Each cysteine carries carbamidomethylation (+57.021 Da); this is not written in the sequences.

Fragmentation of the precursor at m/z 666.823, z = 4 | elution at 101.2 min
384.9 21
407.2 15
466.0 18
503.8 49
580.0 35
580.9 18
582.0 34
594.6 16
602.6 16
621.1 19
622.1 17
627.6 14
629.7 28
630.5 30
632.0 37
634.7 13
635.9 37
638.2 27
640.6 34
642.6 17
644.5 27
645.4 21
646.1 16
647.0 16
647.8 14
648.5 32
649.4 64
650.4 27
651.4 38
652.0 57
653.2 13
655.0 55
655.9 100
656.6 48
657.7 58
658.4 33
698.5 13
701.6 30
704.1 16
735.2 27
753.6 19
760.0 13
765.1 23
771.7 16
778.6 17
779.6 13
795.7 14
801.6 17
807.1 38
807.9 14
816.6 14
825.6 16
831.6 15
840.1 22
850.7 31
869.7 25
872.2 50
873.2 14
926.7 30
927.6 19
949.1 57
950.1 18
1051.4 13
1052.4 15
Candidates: {"VFNTTPDDLDLHVIYDVSHNIAK and a potassium ion in place of a proton (+37.956 Da), position not fixed by the fragments": "probable, 90%"}
Source protein: RNA-splicing ligase RtcB homolog (Rtcb, Q6AYT3)
Species: Rattus norvegicus
Precursor neutral mass: 2663.263 Da
Labelled peaks: y7++ 384.9, y13+++ 503.8, y15+++ 580.0, y12++ 698.5, y18+++ 701.6, b12++ 704.1, b13++ 753.6, y21+++ 807.1, y16++ 926.7, b16++ 949.1, y18++ 1051.4

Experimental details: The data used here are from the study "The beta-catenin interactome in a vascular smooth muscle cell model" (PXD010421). The sample is from Rattus norvegicus. Sample conditions: strain: A10 (ATCC CRL-1476); material: aortic vascular smooth muscle cells; medium: high glucose DMEM with 10% fetal bovine serum; treatment: rabbit serum control pull-down; extract: immunoprecipitate eluate. The peptides result from digestion with trypsin. How were the spectra acquired? On LTQ Orbitrap Elite, using CID. The fragment scans are low resolution (about ±0.5 m/z).